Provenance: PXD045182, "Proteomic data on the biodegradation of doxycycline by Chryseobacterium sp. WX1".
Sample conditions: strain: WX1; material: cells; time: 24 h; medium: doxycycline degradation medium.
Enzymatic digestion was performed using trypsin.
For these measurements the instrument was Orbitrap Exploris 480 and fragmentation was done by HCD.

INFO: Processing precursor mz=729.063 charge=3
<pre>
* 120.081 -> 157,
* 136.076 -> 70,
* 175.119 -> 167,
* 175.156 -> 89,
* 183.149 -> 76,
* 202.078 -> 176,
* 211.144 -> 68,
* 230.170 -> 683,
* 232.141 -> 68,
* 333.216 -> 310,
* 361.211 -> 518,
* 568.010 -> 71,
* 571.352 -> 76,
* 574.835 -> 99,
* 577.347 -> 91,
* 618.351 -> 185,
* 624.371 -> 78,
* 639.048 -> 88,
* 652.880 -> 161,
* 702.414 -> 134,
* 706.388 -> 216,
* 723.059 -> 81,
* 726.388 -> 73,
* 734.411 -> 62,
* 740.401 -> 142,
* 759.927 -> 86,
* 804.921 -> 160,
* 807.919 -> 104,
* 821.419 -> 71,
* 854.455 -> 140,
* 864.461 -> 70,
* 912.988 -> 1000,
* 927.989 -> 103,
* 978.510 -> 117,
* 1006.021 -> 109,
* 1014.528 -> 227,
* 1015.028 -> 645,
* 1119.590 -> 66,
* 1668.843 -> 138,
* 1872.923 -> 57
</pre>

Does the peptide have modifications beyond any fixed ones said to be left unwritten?
Reportable modification: yes; a TMT 6/10/11-plex tag on the N-terminus and a TMT 6/10/11-plex tag on K8.

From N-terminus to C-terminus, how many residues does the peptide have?
The peptide has 15 residues.

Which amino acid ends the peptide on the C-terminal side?
The residue is arginine (R).

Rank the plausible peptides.
[TMT6plex]-MPLYSEGK[TMT6plex]DEVFVGR [firm]

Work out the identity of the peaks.
m/z 120.08: immonium F
m/z 136.08: immonium Y
m/z 175.12: y1
m/z 183.15: int(PL-CO)
m/z 211.14: int(PL)
m/z 230.17: cleaved tag
m/z 232.14: y2
m/z 333.22: a1
m/z 361.21: b1
m/z 571.35: b3
m/z 577.35: y5
m/z 618.35: y9^2
m/z 706.39: y6
m/z 723.06: precursor-H2O^3
m/z 726.39: y11^2
m/z 734.41: b4
m/z 740.40: b9^2
m/z 804.92: b10^2
m/z 807.92: y12^2
m/z 821.42: y7
m/z 854.46: b11^2
m/z 864.46: y13^2
m/z 912.99: y14^2
m/z 927.99: b12^2

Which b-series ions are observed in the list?
b1, b3, b4, b9, b10, b11 and b12.

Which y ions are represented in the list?
y1, y2, y5, y6, y7, y9, y11, y12, y13 and y14.